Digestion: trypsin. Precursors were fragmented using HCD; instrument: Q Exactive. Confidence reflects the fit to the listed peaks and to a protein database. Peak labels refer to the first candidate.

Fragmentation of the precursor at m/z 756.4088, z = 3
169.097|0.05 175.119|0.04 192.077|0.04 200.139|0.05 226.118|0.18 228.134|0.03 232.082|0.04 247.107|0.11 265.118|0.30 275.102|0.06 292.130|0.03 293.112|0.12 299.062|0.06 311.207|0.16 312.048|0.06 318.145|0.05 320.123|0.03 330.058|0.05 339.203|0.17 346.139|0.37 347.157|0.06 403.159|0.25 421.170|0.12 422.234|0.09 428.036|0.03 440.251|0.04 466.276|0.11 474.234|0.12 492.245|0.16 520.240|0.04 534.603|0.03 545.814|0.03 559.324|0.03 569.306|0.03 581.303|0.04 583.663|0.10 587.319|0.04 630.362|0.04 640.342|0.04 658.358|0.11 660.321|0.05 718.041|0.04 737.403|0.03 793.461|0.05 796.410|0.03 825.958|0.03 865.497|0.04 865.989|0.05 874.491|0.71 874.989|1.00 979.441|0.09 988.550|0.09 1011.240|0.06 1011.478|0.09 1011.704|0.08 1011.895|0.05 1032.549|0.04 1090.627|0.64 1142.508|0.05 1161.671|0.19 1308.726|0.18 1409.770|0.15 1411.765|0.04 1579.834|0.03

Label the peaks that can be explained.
[(466.276, "y3 +RYK"), (581.303, "y4 +D"), (793.461, "y6 +VI"), (1090.627, "y9 +PSL"), (545.814, "y9²⁺"), (1161.671, "y10 +A"), (1308.726, "y11 +F"), (1409.770, "y12 +T"), (825.958, "y15²⁺ +AGL"), (874.491, "y16²⁺ +P"), (293.112, "b2 +EY"), (421.170, "b4 +AG"), (520.240, "b5 +V"), (275.102, "b2-H2O"), (346.139, "b3-H2O"), (403.159, "b4-H2O"), (265.118, "a2"), (492.245, "a5"), (169.097, "internal PA"), (226.118, "internal PAG"), (228.134, "internal AGV"), (292.130, "internal YAG"), (339.203, "internal PAGL"), (440.251, "internal PAGLT"), (587.319, "internal PAGLTF"), (874.989, "y16²⁺ M+1")]

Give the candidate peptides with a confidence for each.
EYAGVPAGLTFAPSLVIDRYK
Est. probability: 0.99

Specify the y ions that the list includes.
y3, y4, y6, y9, y10, y11, y12, y15 and y16.